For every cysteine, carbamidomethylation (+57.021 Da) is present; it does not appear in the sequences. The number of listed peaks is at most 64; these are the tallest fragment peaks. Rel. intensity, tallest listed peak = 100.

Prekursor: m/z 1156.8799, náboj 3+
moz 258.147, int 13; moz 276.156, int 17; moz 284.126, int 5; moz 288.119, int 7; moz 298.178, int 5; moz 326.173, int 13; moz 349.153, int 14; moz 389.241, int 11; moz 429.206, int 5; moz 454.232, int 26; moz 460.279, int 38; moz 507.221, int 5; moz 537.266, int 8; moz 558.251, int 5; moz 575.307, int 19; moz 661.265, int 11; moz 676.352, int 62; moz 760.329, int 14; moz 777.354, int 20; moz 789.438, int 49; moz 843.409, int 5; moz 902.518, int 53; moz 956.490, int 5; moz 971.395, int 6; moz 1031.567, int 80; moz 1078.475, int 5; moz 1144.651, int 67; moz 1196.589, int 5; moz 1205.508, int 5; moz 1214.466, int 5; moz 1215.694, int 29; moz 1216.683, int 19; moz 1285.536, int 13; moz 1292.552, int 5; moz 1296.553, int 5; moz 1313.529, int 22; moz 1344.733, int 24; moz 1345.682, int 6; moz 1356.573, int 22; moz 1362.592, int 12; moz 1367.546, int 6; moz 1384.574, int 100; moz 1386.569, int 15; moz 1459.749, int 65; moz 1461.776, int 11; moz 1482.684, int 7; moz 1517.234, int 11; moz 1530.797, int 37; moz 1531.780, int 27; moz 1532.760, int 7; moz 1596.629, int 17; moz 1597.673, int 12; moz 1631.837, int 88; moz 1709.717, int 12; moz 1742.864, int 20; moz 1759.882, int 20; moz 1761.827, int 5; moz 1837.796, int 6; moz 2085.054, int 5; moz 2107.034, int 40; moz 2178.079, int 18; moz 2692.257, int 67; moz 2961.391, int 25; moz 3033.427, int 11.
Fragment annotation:
  276.156 y2
  389.241 y3
  460.279 y4
  575.307 y5
  676.352 y6
  789.438 y7
  902.518 y8
  1031.567 y9
  1144.651 y10
  1215.694 y11
  1344.733 y12
  1459.749 y13
  1530.797 y14
  1631.837 y15
  1759.882 y16
  2085.054 y19
  2692.257 y26
  3033.427 y30
  1517.234 y30^2
  349.153 b3
  507.221 b5
  777.354 b8
  1214.466 b13
  1313.529 b14
  1384.574 b15
  1596.629 b17
  1709.717 b18
  1837.796 b19
  258.147 y2-H2O
  1742.864 y16-NH3
  661.265 b7-NH3
  760.329 b8-NH3
  1367.546 b15-NH3
  1285.536 a14
  1356.573 a15
  284.126 int(APD)
  288.119 int(TAD)
  326.173 int(PDI)
  454.232 int(PDIQ)
Proposed peptides:
* YGQSAGNVGDEGGVAPDIQTADEALELITDAIEK with a sodium ion in place of a proton (+21.982 Da) (unlocalised) 0.90
From protein: Enolase (BJF96_g7533, A0A2J8FR21)
Protein's organism: Verticillium dahliae

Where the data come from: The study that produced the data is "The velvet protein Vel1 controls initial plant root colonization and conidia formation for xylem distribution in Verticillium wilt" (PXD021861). Sample from Verticillium dahliae JR2. Mycelium grown 72 h in potato dextrose medium; lysate GFP-Trap pull-down, glycine elution, chloroform-methanol precipitation, RapiGest, trypsin digestion, StageTip cleanup; nanoLC on PepMap C18 50 cm column, Q Exactive HF, HCD, label-free quantification. Experimental condition: strain: JR2; material: mycelium; medium: potato dextrose medium; time: 72 h growth; extract: GFP-Trap affinity pull-down. Enzyme used for proteolysis: trypsin. MS instrument: Q Exactive HF. Where isotope peaks gave a fragment's charge, it was converted to its singly charged m/z.